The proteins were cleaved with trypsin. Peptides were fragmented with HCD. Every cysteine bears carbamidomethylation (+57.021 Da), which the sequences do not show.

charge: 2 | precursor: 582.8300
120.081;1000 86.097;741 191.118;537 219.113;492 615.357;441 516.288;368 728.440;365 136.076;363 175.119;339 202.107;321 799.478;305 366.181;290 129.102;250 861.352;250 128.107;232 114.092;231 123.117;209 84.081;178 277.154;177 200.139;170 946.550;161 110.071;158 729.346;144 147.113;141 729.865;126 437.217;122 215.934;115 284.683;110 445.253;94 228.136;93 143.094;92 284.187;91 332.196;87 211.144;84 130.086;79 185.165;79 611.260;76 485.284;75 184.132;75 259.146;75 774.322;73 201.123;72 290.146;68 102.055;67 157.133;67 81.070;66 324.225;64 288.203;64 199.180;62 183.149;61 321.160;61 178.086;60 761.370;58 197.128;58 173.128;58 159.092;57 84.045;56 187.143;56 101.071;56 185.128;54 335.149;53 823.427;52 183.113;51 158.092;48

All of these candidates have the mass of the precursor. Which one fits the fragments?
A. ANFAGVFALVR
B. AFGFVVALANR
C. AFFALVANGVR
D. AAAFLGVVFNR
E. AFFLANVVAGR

Candidate C, AFFALVANGVR. Number of matched b and y ions: 1 for A, 3 for B, 10 for C, 1 for D and 6 for E.

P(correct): 99%
Assigned peaks: Imm-L/I (86.10), Imm-F (120.08), int(AL-CO) (157.13), y1-NH3 (158.09), y1 (175.12), int(AL) (185.13), a2 (191.12), b2 (219.11), int(FAL) (332.20), b3 (366.18), b4 (437.22), y4 (445.25), y5 (516.29), y6 (615.36), y7 (728.44), y8 (799.48), y9 (946.55)